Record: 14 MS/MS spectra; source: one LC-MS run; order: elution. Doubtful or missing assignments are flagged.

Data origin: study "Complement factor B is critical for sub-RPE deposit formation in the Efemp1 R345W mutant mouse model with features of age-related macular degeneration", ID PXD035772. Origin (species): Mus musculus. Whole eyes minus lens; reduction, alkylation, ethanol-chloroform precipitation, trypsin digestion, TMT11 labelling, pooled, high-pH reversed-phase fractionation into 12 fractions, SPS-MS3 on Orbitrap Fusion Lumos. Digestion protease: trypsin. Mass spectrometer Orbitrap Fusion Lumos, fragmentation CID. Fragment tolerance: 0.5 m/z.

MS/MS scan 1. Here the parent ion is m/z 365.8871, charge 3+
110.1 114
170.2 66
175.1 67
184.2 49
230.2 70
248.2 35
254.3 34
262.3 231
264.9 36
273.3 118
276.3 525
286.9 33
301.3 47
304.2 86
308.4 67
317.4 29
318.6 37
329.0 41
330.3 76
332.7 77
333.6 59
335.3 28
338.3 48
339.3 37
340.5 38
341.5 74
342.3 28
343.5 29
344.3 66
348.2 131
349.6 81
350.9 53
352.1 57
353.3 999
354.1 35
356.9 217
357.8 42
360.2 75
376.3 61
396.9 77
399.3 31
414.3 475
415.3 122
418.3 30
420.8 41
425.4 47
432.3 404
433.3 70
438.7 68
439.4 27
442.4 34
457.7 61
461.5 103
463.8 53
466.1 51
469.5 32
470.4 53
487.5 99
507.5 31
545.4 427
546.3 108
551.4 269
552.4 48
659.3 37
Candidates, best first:
  (tmt)-ALHLQER 80%
  (tmt)-ALHIQER 20%
These differ only by I and L, which have the same mass.
Fragment annotation (best match):
ion	m/z
imm H	110.1
y1	175.1
a1 or y4 2+	273.3
b3 2+	276.3
b1	301.3
y2	304.2
b2	414.3
y3	432.3
y3 isotope	433.3
b6 2+	461.5
y4	545.4
y4 isotope	546.3
b3	551.4
b3 isotope	552.4

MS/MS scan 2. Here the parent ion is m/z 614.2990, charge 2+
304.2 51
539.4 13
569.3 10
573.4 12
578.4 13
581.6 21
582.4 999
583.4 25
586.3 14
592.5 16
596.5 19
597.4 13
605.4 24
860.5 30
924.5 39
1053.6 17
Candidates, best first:
  (tmt)-LM(ox)SSMEER 55%
  (tmt)-LMSSM(ox)EER 35%
Too few site-determining ions to place the modification firmly.
Fragment annotation (best match):
ion	m/z
y2	304.2
prec-H2O 2+	605.4
b6	924.5
b7	1053.6

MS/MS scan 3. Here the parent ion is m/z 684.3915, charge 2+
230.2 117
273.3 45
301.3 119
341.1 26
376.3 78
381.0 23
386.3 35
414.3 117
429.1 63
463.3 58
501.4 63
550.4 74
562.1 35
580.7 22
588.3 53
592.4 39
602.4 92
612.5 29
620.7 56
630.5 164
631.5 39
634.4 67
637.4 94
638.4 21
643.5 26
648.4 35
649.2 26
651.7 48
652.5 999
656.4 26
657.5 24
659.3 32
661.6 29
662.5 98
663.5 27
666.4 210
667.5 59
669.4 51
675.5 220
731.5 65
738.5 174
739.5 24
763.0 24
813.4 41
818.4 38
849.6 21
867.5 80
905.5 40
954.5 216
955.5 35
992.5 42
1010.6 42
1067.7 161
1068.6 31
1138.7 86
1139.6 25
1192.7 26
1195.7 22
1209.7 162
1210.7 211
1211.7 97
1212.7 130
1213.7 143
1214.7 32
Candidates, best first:
  (tmt)-ALSETSSSK(tmt) 99%
Fragment annotation:
ion	m/z
a1	273.3
b1	301.3
y1	376.3
a2	386.3
b2	414.3
y2	463.3
b3	501.4
y3	550.4
a4	602.4
b4-H2O	612.5
b4	630.5
b4 isotope	631.5
y4	637.4
y4 isotope	638.4
prec-H2O 2+	675.5
b5	731.5
y5	738.5
y5 isotope	739.5
b6	818.4
y6-H2O	849.6
y6	867.5
b7	905.5
y7	954.5
y7 isotope	955.5
b8	992.5
y8	1067.7
y8 isotope	1068.6

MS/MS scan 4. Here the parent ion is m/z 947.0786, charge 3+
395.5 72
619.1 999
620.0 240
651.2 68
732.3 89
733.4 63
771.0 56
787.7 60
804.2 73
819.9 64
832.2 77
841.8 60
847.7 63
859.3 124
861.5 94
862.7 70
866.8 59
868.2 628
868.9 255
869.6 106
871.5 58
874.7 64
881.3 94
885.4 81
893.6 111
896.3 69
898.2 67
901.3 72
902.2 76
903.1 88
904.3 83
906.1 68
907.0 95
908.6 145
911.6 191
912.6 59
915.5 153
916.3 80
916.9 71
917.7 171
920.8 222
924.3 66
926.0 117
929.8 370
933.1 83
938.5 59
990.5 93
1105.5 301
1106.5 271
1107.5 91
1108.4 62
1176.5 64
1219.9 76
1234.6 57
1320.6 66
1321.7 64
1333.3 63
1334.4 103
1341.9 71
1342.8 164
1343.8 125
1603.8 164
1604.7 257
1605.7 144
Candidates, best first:
  (tmt)-GGC(cam)VEEEDAGSPADGC(cam)TEAGGC(cam)LRR 90%
Fragment annotation:
ion	m/z
y7 2+	395.5
y11 2+	619.1
b5	732.3
y15 2+	804.2
b6	861.5
y17 2+	868.2
b7	990.5
b8	1105.5
b9	1176.5
b11	1320.6
b11 isotope	1321.7
b24 2+	1333.3
b14	1603.8

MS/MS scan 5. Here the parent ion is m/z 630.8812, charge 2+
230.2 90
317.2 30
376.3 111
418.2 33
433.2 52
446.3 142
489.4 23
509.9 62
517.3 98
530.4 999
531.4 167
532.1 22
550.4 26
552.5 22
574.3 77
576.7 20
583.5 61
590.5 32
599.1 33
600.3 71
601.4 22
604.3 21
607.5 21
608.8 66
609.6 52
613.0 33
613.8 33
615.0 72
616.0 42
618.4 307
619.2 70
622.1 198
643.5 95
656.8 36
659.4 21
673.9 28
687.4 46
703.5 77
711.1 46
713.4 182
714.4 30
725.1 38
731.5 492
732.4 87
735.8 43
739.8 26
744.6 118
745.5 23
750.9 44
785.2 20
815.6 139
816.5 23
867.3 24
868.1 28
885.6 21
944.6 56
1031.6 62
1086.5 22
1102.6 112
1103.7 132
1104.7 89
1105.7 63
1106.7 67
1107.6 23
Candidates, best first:
  (tmt)-SEATIPGK(tmt) 99%
Fragment annotation:
ion	m/z
b1	317.2
y1	376.3
a2	418.2
y2	433.2
b2	446.3
a3	489.4
b3	517.3
y3	530.4
y3 isotope	531.4
b4-H2O	600.3
b4-H2O isotope	601.4
b4	618.4
b4 isotope	619.2
prec-H2O 2+	622.1
y4	643.5
a5	703.5
b5-H2O	713.4
b5-H2O isotope	714.4
b5	731.5
b5 isotope	732.4
y5	744.6
y5 isotope	745.5
y6	815.6
y6 isotope	816.5
b7	885.6
y7	944.6

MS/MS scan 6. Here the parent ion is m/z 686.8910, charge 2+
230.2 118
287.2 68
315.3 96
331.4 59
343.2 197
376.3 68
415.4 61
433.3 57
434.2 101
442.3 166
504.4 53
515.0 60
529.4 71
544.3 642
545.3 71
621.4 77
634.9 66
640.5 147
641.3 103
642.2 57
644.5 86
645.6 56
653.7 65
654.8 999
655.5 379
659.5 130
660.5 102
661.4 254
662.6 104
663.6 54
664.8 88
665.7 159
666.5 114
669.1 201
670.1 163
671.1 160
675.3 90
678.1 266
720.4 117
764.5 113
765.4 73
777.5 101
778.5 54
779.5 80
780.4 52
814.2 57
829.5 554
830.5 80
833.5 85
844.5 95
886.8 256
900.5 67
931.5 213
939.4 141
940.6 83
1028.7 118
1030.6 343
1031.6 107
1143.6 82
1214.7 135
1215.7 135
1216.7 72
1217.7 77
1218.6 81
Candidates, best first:
  (tmt)-IVSGQDAQLGR 99%
Fragment annotation:
ion	m/z
a1	315.3
b1	343.2
b2	442.3
b3	529.4
y5	544.3
y5 isotope	545.3
y6	659.5
prec-H2O 2+	678.1
b6	829.5
b6 isotope	830.5
y8	844.5
b7	900.5
y9	931.5
b8	1028.7
y10	1030.6
y10 isotope	1031.6

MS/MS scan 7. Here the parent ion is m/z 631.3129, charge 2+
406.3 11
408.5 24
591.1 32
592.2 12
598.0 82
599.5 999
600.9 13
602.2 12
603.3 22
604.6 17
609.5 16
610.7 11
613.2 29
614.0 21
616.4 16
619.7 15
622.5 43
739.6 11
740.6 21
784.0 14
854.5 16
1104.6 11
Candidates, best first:
  (tmt)-GFASM(ox)FSNR 90%
Fragment annotation:
ion	m/z
prec-H2O 2+	622.5

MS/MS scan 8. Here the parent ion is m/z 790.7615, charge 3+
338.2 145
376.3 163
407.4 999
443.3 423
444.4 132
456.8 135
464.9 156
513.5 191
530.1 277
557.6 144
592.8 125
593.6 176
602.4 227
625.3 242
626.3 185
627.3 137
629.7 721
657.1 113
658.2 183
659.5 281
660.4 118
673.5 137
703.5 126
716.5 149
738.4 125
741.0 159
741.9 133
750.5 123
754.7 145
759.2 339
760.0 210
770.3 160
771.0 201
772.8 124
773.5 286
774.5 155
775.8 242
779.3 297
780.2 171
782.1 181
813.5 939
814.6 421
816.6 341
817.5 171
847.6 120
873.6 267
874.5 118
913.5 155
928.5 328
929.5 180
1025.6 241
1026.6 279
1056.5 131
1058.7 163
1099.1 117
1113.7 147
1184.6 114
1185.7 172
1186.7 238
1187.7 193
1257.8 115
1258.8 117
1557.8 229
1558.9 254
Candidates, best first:
  (tmt)-TSAITLGNAQAGQDPGPGEK(tmt) 99%
Fragment annotation:
ion	m/z
y1	376.3
y6 2+	407.4
y7 2+	464.9
y9 2+	557.6
y10 2+	592.8
b4	602.4
b11 2+	629.7
y11 2+	657.1
b12 2+	658.2
y4	659.5
y4 isotope	660.4
b5	703.5
y5	716.5
b14 2+	779.3
y6	813.5
y6 isotope	814.6
b6	816.6
b6 isotope	817.5
b16-H2O 2+	847.6
b7	873.6
b7 isotope	874.5
y7	928.5
y7 isotope	929.5
y8	1056.5
b9	1058.7
y9	1113.7
y10	1184.6
b10	1186.7
b10 isotope	1187.7
b11	1257.8
b14	1557.8
b14 isotope	1558.9

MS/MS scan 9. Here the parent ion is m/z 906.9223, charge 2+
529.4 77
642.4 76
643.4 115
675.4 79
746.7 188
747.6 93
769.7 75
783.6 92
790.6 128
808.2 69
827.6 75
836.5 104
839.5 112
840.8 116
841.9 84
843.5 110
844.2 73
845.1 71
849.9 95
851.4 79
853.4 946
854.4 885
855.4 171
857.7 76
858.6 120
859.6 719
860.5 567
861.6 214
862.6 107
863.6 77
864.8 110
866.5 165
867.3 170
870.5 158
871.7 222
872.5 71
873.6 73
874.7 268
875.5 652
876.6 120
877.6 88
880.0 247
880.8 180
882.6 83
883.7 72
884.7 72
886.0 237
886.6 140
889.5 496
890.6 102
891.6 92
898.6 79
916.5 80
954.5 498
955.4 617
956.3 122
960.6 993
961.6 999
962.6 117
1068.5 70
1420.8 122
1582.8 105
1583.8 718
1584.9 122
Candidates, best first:
  (tmt)-M(ox)VQAALTPDSC(cam)YPD 90%
Fragment annotation:
ion	m/z
b4	675.4
y7	853.4
b6	859.6
y8	954.5
b7	960.6
b12	1582.8

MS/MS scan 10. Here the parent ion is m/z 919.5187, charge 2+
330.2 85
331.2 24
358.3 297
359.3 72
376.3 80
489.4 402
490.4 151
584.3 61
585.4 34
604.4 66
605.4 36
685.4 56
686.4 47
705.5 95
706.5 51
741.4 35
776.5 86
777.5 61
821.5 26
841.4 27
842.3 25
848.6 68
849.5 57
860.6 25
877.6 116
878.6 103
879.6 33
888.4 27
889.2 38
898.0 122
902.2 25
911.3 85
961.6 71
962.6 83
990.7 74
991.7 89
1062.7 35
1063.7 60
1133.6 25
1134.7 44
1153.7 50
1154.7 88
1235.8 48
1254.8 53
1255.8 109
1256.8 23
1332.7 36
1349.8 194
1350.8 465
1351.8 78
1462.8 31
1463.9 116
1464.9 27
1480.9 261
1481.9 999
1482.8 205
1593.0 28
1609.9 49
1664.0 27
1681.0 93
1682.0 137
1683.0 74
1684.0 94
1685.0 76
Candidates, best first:
  (tmt)-QPETYLTATDLK(tmt) 99%
Fragment annotation:
ion	m/z
a1	330.2
b1	358.3
y1	376.3
y2	489.4
y2 isotope	490.4
b3	584.3
y3	604.4
b4	685.4
y4	705.5
y4 isotope	706.5
y5	776.5
b5	848.6
y6-NH3	860.6
y6	877.6
b6	961.6
y7	990.7
b7	1062.7
b8	1133.6
y8	1153.7
y9	1254.8
b10-NH3	1332.7
b10	1349.8
b11	1462.8
y11-NH3	1463.9
y11-NH3 isotope	1464.9
y11	1480.9

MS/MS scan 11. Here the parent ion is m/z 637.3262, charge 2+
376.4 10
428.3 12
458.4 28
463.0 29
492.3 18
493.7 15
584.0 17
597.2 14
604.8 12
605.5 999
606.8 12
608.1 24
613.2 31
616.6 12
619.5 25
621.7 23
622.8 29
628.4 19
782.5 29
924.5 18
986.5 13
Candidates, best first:
  (tmt)-M(ox)DILSYMR 50%
Fragment annotation:
ion	m/z
b3	605.5
y6	782.5

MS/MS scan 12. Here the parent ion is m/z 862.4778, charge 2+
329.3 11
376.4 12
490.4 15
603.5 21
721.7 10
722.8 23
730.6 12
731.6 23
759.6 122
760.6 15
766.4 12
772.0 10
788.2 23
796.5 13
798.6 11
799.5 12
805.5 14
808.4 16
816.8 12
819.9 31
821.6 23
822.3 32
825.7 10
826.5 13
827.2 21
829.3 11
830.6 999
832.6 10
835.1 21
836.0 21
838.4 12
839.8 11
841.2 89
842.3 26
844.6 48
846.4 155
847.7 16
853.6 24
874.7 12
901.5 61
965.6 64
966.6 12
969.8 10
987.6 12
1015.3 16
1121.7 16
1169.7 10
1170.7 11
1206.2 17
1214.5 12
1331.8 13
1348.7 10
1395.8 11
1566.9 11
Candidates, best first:
  (tmt)-VC(cam)M(ox)TLDGVLNK(tmt) 90%
Fragment annotation:
ion	m/z
y1	376.4
y2	490.4
y3	603.5
y5	759.6
y5 isotope	760.6
prec-H2O 2+	853.6
b6	965.6
b6 isotope	966.6

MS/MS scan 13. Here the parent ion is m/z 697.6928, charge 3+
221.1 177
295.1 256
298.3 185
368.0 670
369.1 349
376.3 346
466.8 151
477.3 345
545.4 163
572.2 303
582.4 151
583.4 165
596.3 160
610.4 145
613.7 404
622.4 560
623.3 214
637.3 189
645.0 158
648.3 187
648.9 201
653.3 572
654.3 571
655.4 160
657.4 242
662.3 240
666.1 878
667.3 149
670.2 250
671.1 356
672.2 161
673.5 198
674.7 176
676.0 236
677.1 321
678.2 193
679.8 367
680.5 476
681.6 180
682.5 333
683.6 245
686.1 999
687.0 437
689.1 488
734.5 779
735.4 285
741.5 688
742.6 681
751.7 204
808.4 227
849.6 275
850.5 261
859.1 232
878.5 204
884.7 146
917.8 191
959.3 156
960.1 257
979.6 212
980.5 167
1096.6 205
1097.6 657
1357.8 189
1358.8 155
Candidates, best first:
  (tmt)-FITIC(cam)DYTNPC(cam)TK(tmt) 90%
Fragment annotation:
ion	m/z
y4 2+	368.0
y1	376.3
y2	477.3
b7 2+	572.2
b8 2+	622.4
y3	637.3
b9 2+	679.8
y4	734.5
y4 isotope	735.4
b11 2+	808.4
b6	979.6
b6 isotope	980.5
b9	1357.8
b9 isotope	1358.8

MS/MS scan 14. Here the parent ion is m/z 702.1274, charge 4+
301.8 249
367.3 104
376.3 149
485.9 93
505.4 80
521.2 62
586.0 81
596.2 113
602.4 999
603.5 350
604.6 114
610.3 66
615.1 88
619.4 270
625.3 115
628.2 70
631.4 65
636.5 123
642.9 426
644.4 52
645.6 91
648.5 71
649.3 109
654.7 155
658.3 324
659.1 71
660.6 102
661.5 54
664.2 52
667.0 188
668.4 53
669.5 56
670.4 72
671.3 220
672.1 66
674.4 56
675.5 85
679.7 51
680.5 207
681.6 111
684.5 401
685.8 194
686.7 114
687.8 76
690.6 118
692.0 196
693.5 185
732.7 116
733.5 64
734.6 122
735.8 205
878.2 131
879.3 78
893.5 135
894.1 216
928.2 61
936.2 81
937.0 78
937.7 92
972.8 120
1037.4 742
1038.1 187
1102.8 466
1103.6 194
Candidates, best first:
  (tmt)-VGTLEQLAEVHGPPQSAEMPEK(tmt) 90%
Fragment annotation:
ion	m/z
y3 2+	301.8
y4 2+	367.3
y1	376.3
y2	505.4
y3	602.4
y3 isotope	603.5
b12 2+	732.7
b15 2+	893.5
b16-H2O 2+	928.2
b17 2+	972.8
b18 2+	1037.4
b19 2+	1102.8